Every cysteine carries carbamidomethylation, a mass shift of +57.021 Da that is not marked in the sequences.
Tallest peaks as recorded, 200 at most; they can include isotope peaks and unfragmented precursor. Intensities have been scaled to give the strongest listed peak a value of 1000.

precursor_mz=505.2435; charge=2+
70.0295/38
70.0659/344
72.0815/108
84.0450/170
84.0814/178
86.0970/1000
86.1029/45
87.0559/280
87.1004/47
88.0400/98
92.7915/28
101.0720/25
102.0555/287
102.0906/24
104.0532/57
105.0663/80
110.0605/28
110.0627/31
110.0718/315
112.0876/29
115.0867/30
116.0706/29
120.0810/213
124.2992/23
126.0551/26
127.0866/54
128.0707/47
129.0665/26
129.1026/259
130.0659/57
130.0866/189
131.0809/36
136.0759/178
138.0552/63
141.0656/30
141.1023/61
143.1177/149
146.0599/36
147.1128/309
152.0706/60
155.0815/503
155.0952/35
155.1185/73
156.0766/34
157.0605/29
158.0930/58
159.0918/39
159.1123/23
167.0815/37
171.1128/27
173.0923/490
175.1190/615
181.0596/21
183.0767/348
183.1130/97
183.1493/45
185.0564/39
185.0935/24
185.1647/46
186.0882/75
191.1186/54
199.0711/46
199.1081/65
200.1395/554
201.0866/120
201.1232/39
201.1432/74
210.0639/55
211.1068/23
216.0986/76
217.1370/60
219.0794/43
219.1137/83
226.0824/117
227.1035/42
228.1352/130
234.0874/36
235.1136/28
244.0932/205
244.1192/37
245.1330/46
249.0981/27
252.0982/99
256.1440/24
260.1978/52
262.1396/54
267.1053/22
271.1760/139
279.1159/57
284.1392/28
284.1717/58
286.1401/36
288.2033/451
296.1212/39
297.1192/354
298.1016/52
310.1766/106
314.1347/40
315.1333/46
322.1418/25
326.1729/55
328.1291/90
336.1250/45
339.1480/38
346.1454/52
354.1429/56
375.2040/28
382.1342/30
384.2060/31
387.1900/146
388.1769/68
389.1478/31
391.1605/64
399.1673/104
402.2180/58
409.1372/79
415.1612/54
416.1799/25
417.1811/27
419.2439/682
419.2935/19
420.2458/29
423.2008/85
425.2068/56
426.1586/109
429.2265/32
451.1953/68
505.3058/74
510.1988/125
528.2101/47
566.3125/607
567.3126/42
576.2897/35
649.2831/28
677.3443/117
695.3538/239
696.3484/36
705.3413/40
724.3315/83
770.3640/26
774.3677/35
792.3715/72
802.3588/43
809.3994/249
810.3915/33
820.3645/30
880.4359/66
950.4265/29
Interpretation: EANEFMLR, 99%
Modifications: none
Chemical formula: C43H68N12O14S
Monoisotopic mass: 1008.4699 Da
Share of listed intensity explained: 50%
Bonds covered: 7 of 7
Species: Caenorhabditis elegans
Neutral mass: 1008.472 Da
Fragment assignments: 175.12 [y(1)], 288.20 [y(2)], 419.24 [y(3)], 566.31 [y(4)], 695.35 [y(5)], 809.40 [y(6)], 880.44 [y(7)], 201.09 [b(2)], 315.13 [b(3)], 158.09 [y(1)-NH3], 271.18 [y(2)-NH3], 402.22 [y(3)-NH3], 677.34 [y(5)-H2O], 792.37 [y(6)-NH3], 183.08 [b(2)-H2O], 297.12 [b(3)-H2O], 298.10 [b(3)-NH3], 426.16 [b(4)-H2O], 102.06 [a(1)], 173.09 [a(2)], 186.09 [internal AN], 216.10 [internal NE-CO], 217.14 [internal ML-CO], 226.08 [internal NE-H2O], 244.09 [internal NE], 245.13 [internal ML], 279.12 [internal FM], 391.16 [internal NEF], 84.05 [imm(E-H2O)], 86.10 [imm(L/I)], 87.06 [imm(N)], 104.05 [imm(M)], 112.09 [imm(R-NH3)], 120.08 [imm(F)], 87.10 [imm(L/I) 13C], 420.25 [y(3) 13C], 567.31 [y(4) 13C]

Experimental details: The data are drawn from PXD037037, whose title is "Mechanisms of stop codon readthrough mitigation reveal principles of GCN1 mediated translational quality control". Species in the dataset: Caenorhabditis elegans and Homo sapiens. Proteolysis: trypsin. Mass spectrometer Q Exactive HF, fragmentation HCD.